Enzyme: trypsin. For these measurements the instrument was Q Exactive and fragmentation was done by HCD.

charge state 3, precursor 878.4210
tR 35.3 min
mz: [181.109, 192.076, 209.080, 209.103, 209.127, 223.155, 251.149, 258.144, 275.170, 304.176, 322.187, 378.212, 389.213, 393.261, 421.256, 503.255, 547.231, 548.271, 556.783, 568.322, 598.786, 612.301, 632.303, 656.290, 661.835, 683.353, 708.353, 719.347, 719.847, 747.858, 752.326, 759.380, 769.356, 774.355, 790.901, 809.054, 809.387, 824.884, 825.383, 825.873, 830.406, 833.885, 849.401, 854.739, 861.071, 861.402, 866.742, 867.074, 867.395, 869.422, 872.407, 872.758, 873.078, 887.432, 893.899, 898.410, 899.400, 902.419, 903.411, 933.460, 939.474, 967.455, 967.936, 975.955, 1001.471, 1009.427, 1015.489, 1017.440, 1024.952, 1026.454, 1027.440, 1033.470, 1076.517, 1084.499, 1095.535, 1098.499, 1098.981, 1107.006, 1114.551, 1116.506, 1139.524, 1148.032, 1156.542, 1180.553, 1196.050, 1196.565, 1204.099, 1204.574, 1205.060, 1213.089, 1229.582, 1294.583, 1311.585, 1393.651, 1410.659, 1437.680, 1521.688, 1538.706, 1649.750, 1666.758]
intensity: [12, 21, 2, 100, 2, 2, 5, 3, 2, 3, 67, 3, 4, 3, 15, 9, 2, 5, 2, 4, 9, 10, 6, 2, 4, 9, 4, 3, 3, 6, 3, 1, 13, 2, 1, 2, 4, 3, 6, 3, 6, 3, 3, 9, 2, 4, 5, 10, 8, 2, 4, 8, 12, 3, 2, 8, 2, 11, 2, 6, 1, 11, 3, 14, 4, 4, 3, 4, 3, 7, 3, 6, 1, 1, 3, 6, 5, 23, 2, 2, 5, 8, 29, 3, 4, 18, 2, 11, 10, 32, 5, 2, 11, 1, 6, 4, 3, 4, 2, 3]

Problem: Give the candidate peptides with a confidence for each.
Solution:
1) AHLVFDFHQQVDGLQEHENNQK (prob. 99%)

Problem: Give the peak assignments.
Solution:
mz,ion
181.11,a2
209.10,b2
223.16,int HL-28
251.15,int HL
258.14,y2-17
275.17,y2
304.18,b3-18
322.19,b3
389.21,y3
393.26,a4
421.26,b4
503.26,y4
547.23,int FDFH
548.27,b9^2
568.32,b5
598.79,y10^2
612.30,b10^2
632.30,y5
656.29,y11^2
661.84,b11^2
683.35,b6
719.35,b12^2
719.85,b12^2 iso1
747.86,b13^2
752.33,y6-17
769.36,y6
809.05,y20^3
809.39,y20^3 iso1
824.88,y14-18^2
825.38,y14-17^2
830.41,b7
833.89,y14^2
854.74,y21^3
872.41,parent-18^3
893.90,y15-17^2
898.41,y7
902.42,y15^2
967.46,y16-17^2
975.96,y16^2
1001.47,b17^2
1009.43,y8-17
1024.95,y17-17^2
1026.45,y8
1033.47,y17^2
1095.54,b9
1098.50,y18-17^2
1107.01,y18^2
1148.03,y19-17^2
1156.54,y19^2
1196.57,y10
1204.57,y20-17^2
1213.09,y20^2
1311.59,y11
1393.65,y12-17
1410.66,y12
1437.68,b12
1521.69,y13-17
1538.71,y13
1649.75,y14-17
1666.76,y14